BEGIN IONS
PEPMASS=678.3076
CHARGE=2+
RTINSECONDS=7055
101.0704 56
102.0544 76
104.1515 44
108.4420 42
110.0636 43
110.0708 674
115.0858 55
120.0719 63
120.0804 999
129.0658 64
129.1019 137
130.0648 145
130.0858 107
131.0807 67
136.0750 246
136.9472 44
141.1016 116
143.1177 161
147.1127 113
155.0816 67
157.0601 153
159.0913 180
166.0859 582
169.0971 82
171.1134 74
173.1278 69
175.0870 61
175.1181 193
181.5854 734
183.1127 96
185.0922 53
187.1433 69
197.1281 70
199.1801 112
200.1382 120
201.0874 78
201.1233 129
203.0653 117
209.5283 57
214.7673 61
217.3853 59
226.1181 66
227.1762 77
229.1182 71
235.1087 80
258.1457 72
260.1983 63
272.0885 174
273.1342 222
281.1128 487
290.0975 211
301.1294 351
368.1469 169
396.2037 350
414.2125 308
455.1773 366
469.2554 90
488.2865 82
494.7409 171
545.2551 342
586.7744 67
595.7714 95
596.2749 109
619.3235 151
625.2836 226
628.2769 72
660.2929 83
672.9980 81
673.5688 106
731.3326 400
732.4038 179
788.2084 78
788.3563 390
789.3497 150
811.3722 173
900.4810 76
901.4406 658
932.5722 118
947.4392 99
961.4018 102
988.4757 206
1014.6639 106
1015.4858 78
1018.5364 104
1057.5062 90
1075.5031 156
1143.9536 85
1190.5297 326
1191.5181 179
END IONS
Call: HYLMWGLSSDF
Probability: 0.99
Calculated monoisotopic mass: 1354.6016 Da | Matched intensity: 63% | Bonds covered: 9 of 10 | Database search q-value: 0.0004 | Protein match: Complement C3 (C3, P01024) | Residues: 1601-1611 | Species: Homo sapiens
Fragment annotation: 110.0708 Imm-H, 120.0804 Imm-F, 136.0750 Imm-Y, 143.1177 GL-28 internal, 159.0913 Imm-W, 166.0859 y1, 171.1134 GL internal, 173.1278 LS-28 internal, 183.1127 LS-18 internal, 201.1233 LS internal, 203.0653 SD internal, 258.1457 GLS internal, 272.0885 SSD-18 internal, 273.1342 a2, 281.1128 y2, 290.0975 SSD internal, 301.1294 b2, 368.1469 y3, 396.2037 b3-18, 414.2125 b3, 455.1773 y4, 494.7409 b8(2+), 545.2551 b4, 595.7714 b10(2+), 596.2749 b10(2+) M+1, 625.2836 y6, 731.3326 b5, 788.3563 b6, 811.3722 y7, 901.4406 b7, 988.4757 b8, 1057.5062 b9-18, 1075.5031 b9, 1190.5297 b10

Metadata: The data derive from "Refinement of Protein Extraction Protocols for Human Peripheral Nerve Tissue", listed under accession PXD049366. The sample comes from Homo sapiens. Conditions of this sample: material: sural nerve tissue, fresh frozen; extract: RIPA buffer then 8 M urea, Bullet Blender; dose: 10000 µg tissue. Protease used: trypsin. Spectra were recorded on Orbitrap Eclipse using HCD fragmentation.